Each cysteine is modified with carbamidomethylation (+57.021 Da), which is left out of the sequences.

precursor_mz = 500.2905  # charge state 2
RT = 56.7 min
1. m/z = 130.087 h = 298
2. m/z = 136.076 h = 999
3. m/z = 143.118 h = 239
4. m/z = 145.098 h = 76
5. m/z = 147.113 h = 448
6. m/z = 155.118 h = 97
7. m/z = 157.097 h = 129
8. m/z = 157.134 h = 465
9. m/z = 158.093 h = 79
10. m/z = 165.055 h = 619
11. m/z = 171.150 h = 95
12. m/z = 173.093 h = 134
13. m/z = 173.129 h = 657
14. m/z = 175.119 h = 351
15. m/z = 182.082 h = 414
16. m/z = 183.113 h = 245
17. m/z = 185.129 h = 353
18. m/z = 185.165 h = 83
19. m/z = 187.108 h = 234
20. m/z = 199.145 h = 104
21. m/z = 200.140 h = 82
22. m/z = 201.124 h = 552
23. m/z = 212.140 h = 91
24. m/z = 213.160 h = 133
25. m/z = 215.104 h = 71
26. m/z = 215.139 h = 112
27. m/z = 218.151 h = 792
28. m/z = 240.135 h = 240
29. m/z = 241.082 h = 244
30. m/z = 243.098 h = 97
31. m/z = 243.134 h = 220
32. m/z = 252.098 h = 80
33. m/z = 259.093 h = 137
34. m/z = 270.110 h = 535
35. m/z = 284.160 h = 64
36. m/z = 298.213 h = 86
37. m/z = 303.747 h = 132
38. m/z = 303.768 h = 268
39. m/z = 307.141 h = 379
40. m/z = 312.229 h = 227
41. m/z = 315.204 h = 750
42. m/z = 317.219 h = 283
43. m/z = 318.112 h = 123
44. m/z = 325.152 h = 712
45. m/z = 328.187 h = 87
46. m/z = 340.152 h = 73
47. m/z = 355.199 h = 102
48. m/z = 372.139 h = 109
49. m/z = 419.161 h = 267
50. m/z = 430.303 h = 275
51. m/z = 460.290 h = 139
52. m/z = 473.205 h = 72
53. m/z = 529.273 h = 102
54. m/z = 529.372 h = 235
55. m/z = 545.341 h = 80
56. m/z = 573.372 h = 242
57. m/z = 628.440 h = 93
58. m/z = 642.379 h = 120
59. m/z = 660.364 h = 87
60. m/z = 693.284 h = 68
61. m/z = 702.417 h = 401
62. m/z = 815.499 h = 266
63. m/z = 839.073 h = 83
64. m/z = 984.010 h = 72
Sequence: (ac)-AEEVVLVAK - 99%
Mods: acetylation on the N-terminus; Precursor error: +1.6 ppm; Bonds covered: 7 of 8; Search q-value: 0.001
Peak labels: 218.151: y2, 201.124: y2-NH3, 147.113: y1, 130.087: y1-NH3, 317.219: y3, 430.303: y4, 529.372: y5, 312.229: int VVL, 372.139: b3, 243.098: b2, 628.440: y6, 328.187: int EVV, 200.140: y2-H2O, 215.104: a2
Likely also present: ALIEILATR, 2+, precursor 500.32. Ions: 175.119: y1, 185.129: b2, 298.213: b3, 460.290: y4, 573.372: y5, 702.417: y6, 815.499: y7

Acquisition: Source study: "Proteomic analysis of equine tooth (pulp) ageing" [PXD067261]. The sample under study is from Equus caballus. Experimental condition: material: dental pulp of cheek tooth; extract: guanidine hydrochloride extract. Protein cleavage by trypsin. Data acquired on Q Exactive HF.